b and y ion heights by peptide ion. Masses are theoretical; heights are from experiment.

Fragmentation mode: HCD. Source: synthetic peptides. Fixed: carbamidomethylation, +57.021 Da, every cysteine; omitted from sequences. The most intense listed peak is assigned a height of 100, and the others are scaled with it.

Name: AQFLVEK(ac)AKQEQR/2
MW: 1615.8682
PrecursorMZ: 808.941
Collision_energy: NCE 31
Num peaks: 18
175.119 9 y1
200.103 69 b2
303.178 30 y2
347.171 74 b3
460.255 31 b4
529.783 9 y8++
560.279 25 y4
579.317 17 y9++
635.859 24 y10++
688.366 43 b6
709.394 37 y11++
759.411 48 y6
929.509 54 b8
1058.559 100 y8
1157.627 83 y9
1185.663 6 b10
1270.711 33 y10
1417.780 32 y11

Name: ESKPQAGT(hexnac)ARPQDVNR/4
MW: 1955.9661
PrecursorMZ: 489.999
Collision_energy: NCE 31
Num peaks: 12
175.119 31 y1
289.162 3 y2
345.177 5 b3
364.688 6 y6++
388.230 100 y3
442.738 4 y7++
478.257 25 y8++
503.257 6 y4
609.982 7 y15+++
658.831 5 y10++
728.369 33 y6
806.906 7 y13++

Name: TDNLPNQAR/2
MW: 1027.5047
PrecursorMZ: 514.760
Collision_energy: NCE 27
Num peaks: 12
175.119 2 y1
217.082 11 b2
246.156 3 y2
293.159 4 y5++
331.125 32 b3
349.701 1 y6++
374.215 1 y3
444.209 10 b4
488.258 4 y4
585.310 100 y5
698.394 6 y6
812.437 10 y7

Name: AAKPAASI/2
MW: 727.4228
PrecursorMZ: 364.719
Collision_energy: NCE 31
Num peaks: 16
132.102 100 y1
143.081 18 b2
219.134 60 y2
220.137 6 b5++
255.655 1 b6++
271.176 6 b3
290.171 3 y3
299.171 11 b7++
361.208 2 y4
368.229 39 b4
439.266 20 b5
458.261 28 y5
510.303 42 b6
586.356 24 y6
597.336 27 b7
657.393 6 y7

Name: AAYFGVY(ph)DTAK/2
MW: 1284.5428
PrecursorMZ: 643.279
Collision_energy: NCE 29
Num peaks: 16
143.081 5 b2
147.113 2 y1
218.150 1 y2
306.145 28 b3
319.198 5 y3
417.176 2 y7++
434.225 3 y4
453.213 1 b4
490.710 21 y8++
510.235 1 b5
572.242 8 y9++
677.254 19 y5
776.323 12 y6
833.344 100 y7
980.412 44 y8
1143.476 6 y9

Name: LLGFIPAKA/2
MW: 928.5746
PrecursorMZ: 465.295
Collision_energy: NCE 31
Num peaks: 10
218.150 18 y2
227.175 17 b2
284.197 7 b3
289.187 5 y3
386.240 100 y4
431.265 3 b4
499.324 12 y5
646.392 3 y6
703.414 50 y7
816.498 12 y8

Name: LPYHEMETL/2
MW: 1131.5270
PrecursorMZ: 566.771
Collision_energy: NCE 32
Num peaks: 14
132.102 86 y1
211.144 12 b2
233.150 86 y2
386.178 11 b6++
450.700 11 b7++
501.223 32 b8++
511.266 18 b4
640.309 44 b5
759.334 16 y6
771.349 45 b6
900.392 100 b7
922.398 9 y7
1001.440 36 b8
1019.450 25 y8

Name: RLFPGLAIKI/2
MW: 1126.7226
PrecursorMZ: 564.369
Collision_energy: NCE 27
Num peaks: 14
132.102 1 y1
260.197 38 y2
342.713 4 b6++
373.281 5 y3
378.232 8 b7++
417.261 5 b3
444.318 2 y4
498.821 2 b9++
571.335 4 b5
684.419 14 b6
711.476 3 y7
755.456 50 b7
868.540 100 b8
996.635 3 b9

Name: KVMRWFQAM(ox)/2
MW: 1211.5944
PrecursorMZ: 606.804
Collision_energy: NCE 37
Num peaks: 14
166.053 100 y1
228.171 5 b2
237.090 35 y2
424.734 5 b6++
488.763 5 b7++
515.312 18 b4
524.281 3 b8++
701.392 11 b5
848.460 28 b6
854.398 4 y6
976.519 38 b7
985.438 23 y7
1047.556 11 b8
1084.507 12 y8

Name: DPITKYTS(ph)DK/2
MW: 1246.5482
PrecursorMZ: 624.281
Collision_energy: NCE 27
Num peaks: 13
147.113 76 y1
213.087 96 b2
262.140 55 y2
326.171 100 b3
427.219 80 b4
429.138 15 y3
555.314 17 b5
693.249 14 y5
718.377 41 b6
819.425 27 b7
821.344 36 y6
922.392 95 y7
1035.476 29 y8

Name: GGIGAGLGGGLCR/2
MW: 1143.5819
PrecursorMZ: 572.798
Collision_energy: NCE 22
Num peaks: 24
175.119 4 y1
228.134 8 b3
285.156 11 b4
335.150 6 y2
356.193 28 b5
395.205 6 y8++
413.214 11 b6
430.724 3 y9++
448.234 2 y3
459.235 32 y10++
505.255 7 y4
515.777 16 y11++
526.298 26 b7
544.287 2 y12++
562.277 26 y5
583.320 9 b8
619.298 100 y6
640.341 3 b9
732.382 19 y7
789.404 61 y8
810.447 2 b11
860.441 14 y9
917.462 24 y10
970.477 2 b12